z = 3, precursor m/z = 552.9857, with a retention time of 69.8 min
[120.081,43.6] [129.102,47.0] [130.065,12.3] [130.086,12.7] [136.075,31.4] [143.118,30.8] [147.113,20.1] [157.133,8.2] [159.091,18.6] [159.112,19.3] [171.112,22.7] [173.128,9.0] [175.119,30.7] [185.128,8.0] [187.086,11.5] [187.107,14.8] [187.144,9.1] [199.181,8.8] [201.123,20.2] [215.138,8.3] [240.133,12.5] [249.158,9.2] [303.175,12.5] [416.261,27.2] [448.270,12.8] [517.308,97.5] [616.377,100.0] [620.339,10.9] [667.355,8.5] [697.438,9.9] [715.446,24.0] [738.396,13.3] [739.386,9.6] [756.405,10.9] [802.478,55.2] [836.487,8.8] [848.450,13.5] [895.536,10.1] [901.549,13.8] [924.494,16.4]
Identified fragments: 175.12 is y1 | 303.18 is y2 | 416.26 is y3 | 517.31 is y4 | 616.38 is y5 | 715.45 is y6 | 802.48 is y7 | 901.55 is y8 | 756.41 is b6 | 697.44 is y6-H2O | 240.13 is b2-H2O | 667.36 is b5-H2O | 738.40 is b6-H2O | 924.49 is b8-H2O | 143.12 is int(AV-CO) | 157.13 is int(LA-CO) | 159.11 is int(VS-CO) | 171.11 is int(AV) | 173.13 is int(VT-CO) | 185.13 is int(LA) | 187.11 is int(VS) | 187.14 is int(TL-CO) | 201.12 is int(VT) | 215.14 is int(TL) | 159.09 is imm. W
Proposed peptides:
1. EKWQLAVSVVTLQR, high
PTMs: none
Calculated monoisotopic mass: 1655.9359 Da
Share of listed intensity explained: 70%
Backbone bonds with an ion: 8 of 13

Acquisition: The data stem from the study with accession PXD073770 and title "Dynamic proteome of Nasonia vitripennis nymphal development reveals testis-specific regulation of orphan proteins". Organism: Nasonia vitripennis. Proteins were cut into peptides with trypsin. Note that the instrument was Q Exactive HF.